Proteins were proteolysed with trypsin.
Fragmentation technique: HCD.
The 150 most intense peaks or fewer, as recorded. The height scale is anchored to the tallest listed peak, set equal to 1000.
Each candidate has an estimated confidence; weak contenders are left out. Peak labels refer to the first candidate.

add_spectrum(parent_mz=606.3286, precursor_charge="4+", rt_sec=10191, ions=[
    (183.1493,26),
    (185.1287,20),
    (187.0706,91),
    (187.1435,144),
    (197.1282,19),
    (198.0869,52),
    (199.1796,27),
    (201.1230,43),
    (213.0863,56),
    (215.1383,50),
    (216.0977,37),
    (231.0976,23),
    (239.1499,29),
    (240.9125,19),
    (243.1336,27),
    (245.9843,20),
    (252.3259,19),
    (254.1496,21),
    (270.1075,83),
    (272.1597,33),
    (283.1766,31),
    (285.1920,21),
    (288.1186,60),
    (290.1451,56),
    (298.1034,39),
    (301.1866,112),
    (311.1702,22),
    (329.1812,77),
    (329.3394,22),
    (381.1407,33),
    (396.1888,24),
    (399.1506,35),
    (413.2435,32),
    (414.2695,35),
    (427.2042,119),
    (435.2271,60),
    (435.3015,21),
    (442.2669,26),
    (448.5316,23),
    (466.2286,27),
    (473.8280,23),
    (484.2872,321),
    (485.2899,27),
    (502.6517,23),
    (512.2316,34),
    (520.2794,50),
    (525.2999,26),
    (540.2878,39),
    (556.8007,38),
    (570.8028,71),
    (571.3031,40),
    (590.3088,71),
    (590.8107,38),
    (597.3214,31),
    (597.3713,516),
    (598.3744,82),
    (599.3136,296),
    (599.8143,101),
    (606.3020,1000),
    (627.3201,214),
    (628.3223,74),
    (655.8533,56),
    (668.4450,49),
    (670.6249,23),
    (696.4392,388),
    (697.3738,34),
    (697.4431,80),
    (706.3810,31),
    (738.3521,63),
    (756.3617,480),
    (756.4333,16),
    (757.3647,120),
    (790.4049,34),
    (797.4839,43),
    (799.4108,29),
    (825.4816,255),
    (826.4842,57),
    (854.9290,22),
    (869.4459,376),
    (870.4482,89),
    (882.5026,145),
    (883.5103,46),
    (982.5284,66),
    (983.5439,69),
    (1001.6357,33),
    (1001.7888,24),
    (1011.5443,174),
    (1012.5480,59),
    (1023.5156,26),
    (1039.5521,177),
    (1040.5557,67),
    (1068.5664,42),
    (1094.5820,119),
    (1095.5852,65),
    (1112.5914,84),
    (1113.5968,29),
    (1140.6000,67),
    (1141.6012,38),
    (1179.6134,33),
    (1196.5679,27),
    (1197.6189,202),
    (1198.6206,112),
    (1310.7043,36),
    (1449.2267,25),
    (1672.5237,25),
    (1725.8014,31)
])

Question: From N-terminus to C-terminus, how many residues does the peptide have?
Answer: 22 residues in total.

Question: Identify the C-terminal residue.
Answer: It is arginine (R).

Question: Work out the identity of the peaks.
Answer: 290.1451 = y2 +DR, 427.2042 = y3 +H, 540.2878 = y4 +L, 627.3201 = y5 +S, 756.3617 = y6 +E, 869.4459 = y7 +I, 435.2271 = y7^2, 982.5284 = y8 +L, 1039.5521 = y9 +G, 520.2794 = y9^2, 1140.6000 = y10 +T, 570.8028 = y10^2, 1197.6189 = y11 +G, 599.3136 = y11^2, 1310.7043 = y12 +L, 655.8533 = y12^2, 706.3810 = y13^2 +T, 799.4108 = y15^2 +GE, 484.2872 = b4, 597.3713 = b5 +I, 696.4392 = b6 +V, 825.4816 = b7 +E, 413.2435 = b7^2, 882.5026 = b8 +G, 1011.5443 = b9 +E, 1112.5914 = b10 +T, 556.8007 = b10^2, 738.3521 = y6-18, 1179.6134 = y11-18, 590.3088 = y11-18^2, 697.3738 = y13-18^2, 790.4049 = y15-18^2, 854.9290 = y16-18^2, 239.1499 = b2-17, 1094.5820 = b10-18, 668.4450 = a6, 797.4839 = a7, 983.5439 = a9, 187.0706 = internal EG, 187.1435 = internal TL-28, 197.1282 = internal TL-18, 198.0869 = internal GTG-18, 201.1230 = internal SL, 213.0863 = internal ET-18, 215.1383 = internal TL, 216.0977 = internal GTG, 231.0976 = internal ET, 243.1336 = internal IE, 254.1496 = internal TLG-18, 270.1075 = internal GET-18, 272.1597 = internal TLG, 288.1186 = internal GET, 329.1812 = internal LGTG, 485.2899 = b4 isotope, 571.3031 = y10^2 isotope, 590.8107 = y11-18^2 isotope, 598.3744 = b5 isotope, 599.8143 = y11^2 isotope, 628.3223 = y5 isotope, 697.4431 = b6 isotope, 757.3647 = y6 isotope, 826.4842 = b7 isotope, 870.4482 = y7 isotope, 883.5103 = b8 isotope, 1012.5480 = b9 isotope, 1040.5557 = y9 isotope, 1095.5852 = b10-18 isotope, 1113.5968 = b10 isotope, 1141.6012 = y10 isotope, 1198.6206 = y11 isotope

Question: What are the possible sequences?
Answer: VRLDIVEGETLGTGLIESLHDR
Probability correct: 0.99

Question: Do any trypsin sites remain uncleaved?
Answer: 1 skipped, after R2.

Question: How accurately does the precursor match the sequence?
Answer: The calculated value is m/z 606.3289, and the resulting error is -0.4 ppm.